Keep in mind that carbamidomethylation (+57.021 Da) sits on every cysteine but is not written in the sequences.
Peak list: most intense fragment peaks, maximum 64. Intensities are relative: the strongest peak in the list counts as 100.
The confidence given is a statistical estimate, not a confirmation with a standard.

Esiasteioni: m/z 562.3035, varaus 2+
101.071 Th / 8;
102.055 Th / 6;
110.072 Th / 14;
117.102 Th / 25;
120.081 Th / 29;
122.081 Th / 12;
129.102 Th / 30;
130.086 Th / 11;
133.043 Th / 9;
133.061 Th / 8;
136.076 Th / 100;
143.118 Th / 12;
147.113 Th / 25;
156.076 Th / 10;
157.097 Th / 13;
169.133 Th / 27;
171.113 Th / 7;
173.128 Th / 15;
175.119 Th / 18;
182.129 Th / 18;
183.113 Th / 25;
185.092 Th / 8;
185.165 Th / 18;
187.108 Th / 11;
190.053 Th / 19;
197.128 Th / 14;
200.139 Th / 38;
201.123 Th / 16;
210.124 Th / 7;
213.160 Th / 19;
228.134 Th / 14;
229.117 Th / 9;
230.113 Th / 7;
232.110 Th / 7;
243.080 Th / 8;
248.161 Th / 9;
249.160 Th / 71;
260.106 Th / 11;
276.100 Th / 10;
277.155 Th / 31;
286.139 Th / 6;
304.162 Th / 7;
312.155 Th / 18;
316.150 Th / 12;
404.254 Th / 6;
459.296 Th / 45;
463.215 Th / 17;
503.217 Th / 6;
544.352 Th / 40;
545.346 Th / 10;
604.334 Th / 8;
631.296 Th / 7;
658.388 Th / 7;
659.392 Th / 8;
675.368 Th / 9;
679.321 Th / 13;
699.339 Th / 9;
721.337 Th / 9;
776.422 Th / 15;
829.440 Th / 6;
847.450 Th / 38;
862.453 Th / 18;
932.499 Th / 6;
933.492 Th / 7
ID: YLATAAEASVK
Confidence: 0.99
Other possibilities: nothing close
Modifications: none
Chemical formula: C50H82N12O17
Calculated monoisotopic mass: 1122.5921 Da
Matched intensity: 33%
Backbone bonds with an ion: 6 of 10
Matched peaks:
136.076	imm. Y
249.160	a2
847.450	y9
277.155	b2
129.102	y1-H2O
147.113	y1
776.422	y8
130.086	y1-NH3
675.368	y7
604.334	y6
829.440	y9-H2O
102.055	imm. E
404.254	y4

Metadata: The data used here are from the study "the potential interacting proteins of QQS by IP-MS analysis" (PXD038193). Source organism: Arabidopsis thaliana. Conditions of this sample: material: anthers; time: flower stage 12-15; genotype: QQS overexpression (35S:QQS-GFP); extract: anti-GFP immunoprecipitation. For digestion, trypsin was used. Mass spectrometer LTQ, fragmentation HCD.